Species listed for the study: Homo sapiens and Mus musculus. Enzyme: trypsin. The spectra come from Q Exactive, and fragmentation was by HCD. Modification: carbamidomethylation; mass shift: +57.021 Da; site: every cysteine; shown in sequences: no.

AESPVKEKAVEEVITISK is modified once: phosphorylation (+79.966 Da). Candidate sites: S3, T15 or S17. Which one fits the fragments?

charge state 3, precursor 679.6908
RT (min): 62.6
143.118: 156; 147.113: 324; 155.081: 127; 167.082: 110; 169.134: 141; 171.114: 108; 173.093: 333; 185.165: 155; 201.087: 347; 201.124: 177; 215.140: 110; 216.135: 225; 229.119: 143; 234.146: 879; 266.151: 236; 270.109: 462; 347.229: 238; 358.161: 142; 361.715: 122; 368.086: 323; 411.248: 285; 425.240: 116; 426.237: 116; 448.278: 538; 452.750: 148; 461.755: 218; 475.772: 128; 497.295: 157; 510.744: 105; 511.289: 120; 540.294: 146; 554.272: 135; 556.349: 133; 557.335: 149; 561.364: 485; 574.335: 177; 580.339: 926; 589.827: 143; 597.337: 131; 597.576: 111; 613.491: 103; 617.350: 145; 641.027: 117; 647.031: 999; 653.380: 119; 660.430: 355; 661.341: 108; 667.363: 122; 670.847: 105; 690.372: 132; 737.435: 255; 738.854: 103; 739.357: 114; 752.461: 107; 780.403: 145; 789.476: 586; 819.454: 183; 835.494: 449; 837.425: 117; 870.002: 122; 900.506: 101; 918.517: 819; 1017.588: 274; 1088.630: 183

What is seen for y4 at 448.278, y7 at 789.476 and y8 at 918.517 fits S3 and does not fit T15. The site that agrees with y2 at 234.146, y7 at 789.476 and y8 at 918.517 is S3 and not S17. So it is S3: AES(ph)PVKEKAVEEVITISK.

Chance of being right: 0.99
Matched peaks: y1 147.113, y2 234.146, y3 347.229, y4 448.278, y5 561.364, y6 660.430, y7 789.476, y8 918.517, y9 1017.588, y10 1088.630, y13++ 737.435, y15++ 835.494, y15+++ 557.335, b2 201.087, b3 368.086, b9++ 510.744, b13++ 738.854, y2-H2O 216.135, y8-H2O 900.506, y16-H3PO4++ 870.002, b3-H3PO4 270.109, b8-H3PO4++ 426.237, b9-H3PO4++ 461.755, b10-H3PO4++ 511.289, a2 173.093, precursor-H3PO4+++ 647.031, int(AV-CO) 143.118, int(AV) 171.114, int(IS) 201.124, int(IT) 215.140, int(VE) 229.119, int(VEE) 358.161, b13++ 13C 739.357